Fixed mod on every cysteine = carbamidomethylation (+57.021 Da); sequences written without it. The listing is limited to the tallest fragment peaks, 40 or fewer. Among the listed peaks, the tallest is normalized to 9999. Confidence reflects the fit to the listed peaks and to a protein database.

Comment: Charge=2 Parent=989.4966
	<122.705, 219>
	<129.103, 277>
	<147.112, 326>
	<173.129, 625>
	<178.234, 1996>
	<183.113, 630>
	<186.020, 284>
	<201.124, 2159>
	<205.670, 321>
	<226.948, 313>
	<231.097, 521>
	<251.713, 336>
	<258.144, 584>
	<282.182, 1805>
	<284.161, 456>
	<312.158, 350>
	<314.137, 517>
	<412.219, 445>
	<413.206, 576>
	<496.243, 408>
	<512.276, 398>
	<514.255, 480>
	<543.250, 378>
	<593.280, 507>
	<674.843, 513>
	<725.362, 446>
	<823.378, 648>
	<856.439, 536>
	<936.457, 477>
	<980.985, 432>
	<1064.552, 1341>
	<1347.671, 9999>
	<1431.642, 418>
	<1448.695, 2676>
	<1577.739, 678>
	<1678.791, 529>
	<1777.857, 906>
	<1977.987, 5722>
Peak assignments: 129.103 y1-H2O | 147.112 y1 | 173.129 a2 | 183.113 b2-H2O | 201.124 b2 | 231.097 internal TE | 258.144 y2-H2O | 282.182 b3-H2O | 412.219 internal PADK | 512.276 b5-H2O | 593.280 y5 | 823.378 y7 | 936.457 y8 | 980.985 precursor-NH3^2+ | 1064.552 y9 | 1347.671 y12 | 1448.695 y13 | 1577.739 y14 | 1678.791 y15 | 1777.857 y16 | 1977.987 precursor
Interpretation: VTVTETPADKLTETSEEK
Certainty: very strong, 99%
Other possibilities: nothing close
Modified residues: none
Monoisotopic mass: 1976.9790 Da
Matched intensity: 79%
Protein match: Maternal protein tudor-like isoform X1 (LOC113498000, A0A7E5VZE7)
Position in protein: 2372-2389
Species: Trichoplusia ni
Residues the ladder does not order: V1-T2, P7-D9, T12-E13, T14-E17

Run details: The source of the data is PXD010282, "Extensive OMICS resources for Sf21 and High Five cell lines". The study covers Spodoptera frugiperda and Trichoplusia ni. Sample conditions: strain: High Five; material: cells; extract: tryptic peptides, high pH reversed-phase prefractionated; method: MaxQuant Andromeda peak list, HCD FTMS. Proteolytic enzyme: trypsin. Fragment m/z values are singly charged equivalents where a charge could be assigned, and as recorded otherwise.